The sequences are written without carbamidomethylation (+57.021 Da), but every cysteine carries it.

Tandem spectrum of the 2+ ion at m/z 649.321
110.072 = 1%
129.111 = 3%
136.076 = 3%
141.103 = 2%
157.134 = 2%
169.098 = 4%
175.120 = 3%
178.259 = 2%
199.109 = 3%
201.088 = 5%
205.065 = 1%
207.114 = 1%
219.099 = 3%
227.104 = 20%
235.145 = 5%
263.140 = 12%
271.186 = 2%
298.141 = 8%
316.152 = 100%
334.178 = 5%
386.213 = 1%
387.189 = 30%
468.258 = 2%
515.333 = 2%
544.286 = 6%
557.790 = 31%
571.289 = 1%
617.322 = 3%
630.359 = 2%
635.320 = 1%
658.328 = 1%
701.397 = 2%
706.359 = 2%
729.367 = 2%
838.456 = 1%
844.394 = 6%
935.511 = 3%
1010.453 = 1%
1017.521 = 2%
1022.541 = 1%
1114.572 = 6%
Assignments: 935.511 [y9], 617.322 [p-CH4SO++], 175.120 [y1], 701.397 [y7], 468.258 [y9++], 630.359 [y6], 515.333 [y5], 110.072 [H immonium], 838.456 [y8], 1022.541 [y10], 205.065 [b2]
Proposed peptide: M[Oxidation]GASPHAN[Deamidated]GGLLR
Match probability: 0.90
Modifications: oxidation on M1 and deamidation on N8 | Formula: C53H88N18O18S | Explained intensity: 7% | Backbone bonds with an ion: 8 of 12 | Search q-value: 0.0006 | Protein match: Probable phosphoketolase (RHE_CH03442, Q2K4N7) | Position in protein: 363-375 | Organism: Rhizobium etli | Observed mass: 1296.627 Da

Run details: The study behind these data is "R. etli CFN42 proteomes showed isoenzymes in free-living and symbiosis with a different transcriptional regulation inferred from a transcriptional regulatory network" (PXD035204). Taxonomy: Rhizobium etli CFN 42. The proteins had been digested by trypsin. The mass spectrometer used was LTQ, with HCD as the fragmentation method.